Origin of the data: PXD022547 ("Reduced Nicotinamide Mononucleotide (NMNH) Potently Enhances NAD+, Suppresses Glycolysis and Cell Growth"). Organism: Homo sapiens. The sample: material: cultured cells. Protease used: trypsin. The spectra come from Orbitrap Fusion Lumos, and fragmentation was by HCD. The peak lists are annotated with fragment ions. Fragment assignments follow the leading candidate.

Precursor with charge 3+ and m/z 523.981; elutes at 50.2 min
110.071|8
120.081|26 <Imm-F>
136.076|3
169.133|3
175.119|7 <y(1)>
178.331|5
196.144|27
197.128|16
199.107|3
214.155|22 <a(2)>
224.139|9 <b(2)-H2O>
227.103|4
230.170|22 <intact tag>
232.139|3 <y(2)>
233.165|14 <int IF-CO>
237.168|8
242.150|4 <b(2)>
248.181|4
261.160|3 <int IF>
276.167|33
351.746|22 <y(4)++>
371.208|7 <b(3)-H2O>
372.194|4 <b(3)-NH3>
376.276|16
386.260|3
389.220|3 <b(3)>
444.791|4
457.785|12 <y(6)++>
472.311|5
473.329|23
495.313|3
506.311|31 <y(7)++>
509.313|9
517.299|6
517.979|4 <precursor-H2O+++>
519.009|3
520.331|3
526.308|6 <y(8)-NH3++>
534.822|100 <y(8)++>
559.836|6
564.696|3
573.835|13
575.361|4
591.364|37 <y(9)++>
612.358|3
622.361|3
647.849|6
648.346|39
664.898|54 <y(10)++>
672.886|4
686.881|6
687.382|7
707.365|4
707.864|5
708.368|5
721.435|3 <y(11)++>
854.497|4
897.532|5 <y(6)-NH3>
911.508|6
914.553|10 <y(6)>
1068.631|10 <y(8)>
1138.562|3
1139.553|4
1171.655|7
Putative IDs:
1. QIFIGPPDIK[+229.1629]GR (confident)
Mods: a TMT 6/10/11-plex tag on K10 | Theoretical neutral mass: 1568.9242 Da | Intensity explained: 57% | Bonds covered: 9 of 11 | From protein: Mitochondrial inner membrane m-AAA protease component AFG3L2 (AFG3L2, Q9Y4W6) | Organism: Homo sapiens